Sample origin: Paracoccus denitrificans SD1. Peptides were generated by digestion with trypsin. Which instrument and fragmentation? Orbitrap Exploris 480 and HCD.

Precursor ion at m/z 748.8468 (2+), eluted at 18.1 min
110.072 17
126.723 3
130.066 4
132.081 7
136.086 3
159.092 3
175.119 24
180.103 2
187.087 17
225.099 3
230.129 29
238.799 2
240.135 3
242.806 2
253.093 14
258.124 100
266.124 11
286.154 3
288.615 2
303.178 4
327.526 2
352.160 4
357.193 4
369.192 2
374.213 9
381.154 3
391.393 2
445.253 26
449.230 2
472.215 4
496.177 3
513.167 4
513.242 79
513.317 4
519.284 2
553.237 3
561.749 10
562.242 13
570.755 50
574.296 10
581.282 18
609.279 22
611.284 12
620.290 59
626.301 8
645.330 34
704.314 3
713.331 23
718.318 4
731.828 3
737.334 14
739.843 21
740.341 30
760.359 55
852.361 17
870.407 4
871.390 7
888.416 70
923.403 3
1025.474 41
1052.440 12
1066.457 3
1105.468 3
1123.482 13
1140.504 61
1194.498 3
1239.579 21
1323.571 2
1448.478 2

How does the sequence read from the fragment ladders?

Charge 2+ and m/z 748.8468 put the neutral mass of the precursor at 1495.679 Da.

y series, read from the C-terminus, starting from water plus a proton (19.018):
y1 175.119: +156.101 = R
y2 303.178: +128.059 = Q
y3 374.213: +71.035 = A
y4 445.253: +71.040 = A
y5 574.296: +129.043 = E
y6 645.330: +71.034 = A
y7 760.359: +115.029 = D
y8 888.416: +128.057 = Q
y9 1025.474: +137.058 = H
y10 1140.504: +115.030 = D
y11 1239.579: +99.075 = V
End of the y ladder to MH+: 257.11 = a gap (could be A + W, or E + Q, in either order)

b ladder (N-terminus first), start = proton (1.007):
b2 258.124: +257.117 = a gap (could be A + W, or E + Q, in either order)
b3 357.193: +99.069 = V
b4 472.215: +115.022 = D
b5 609.279: +137.064 = H
b6 737.334: +128.055 = Q
b7 852.361: +115.027 = D
b8 923.403: +71.042 = A
b9 1052.440: +129.037 = E
b10 1123.482: +71.042 = A
Interval from the last b ion to the full peptide (MH+ less H2O): 355.19 = an unassigned stretch

These singly charged ions give only part of the sequence: (257.117 Da)VDHQDAEAAQR.

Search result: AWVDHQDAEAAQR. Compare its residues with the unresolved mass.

257.117 Da is AW, whose residues add up to 257.116.
The peptide's calculated mass is 1495.680 Da.

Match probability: 99%
Fragment assignments:
258.124  b2
513.242  y9²⁺
888.416  y8
1140.504  y10
620.290  y11²⁺
760.359  y7
570.755  y10²⁺
1025.474  y9
645.330  y6
740.341  prec-NH3²⁺
230.129  a2
445.253  y4
175.119  y1
713.331  y12²⁺
609.279  b5
1239.579  y11
739.843  prec-H2O²⁺
581.282  a5
110.072  immonium H
852.361  b7
253.093  int. DH
737.334  b6
562.242  b10²⁺
1123.482  b10
1052.440  b9
611.284  y11-H2O²⁺
266.124  int. HQ
574.296  y5
561.749  y10-H2O²⁺
374.213  y3
871.390  y8-NH3
357.193  b3
352.160  int. VDH
472.215  b4
303.178  y2
870.407  y8-H2O
553.237  b10-H2O²⁺
923.403  b8
286.154  y2-NH3
1105.468  b10-H2O
381.154  int. DHQ
225.099  int. DH-CO
496.177  int. DHQD
159.092  immonium W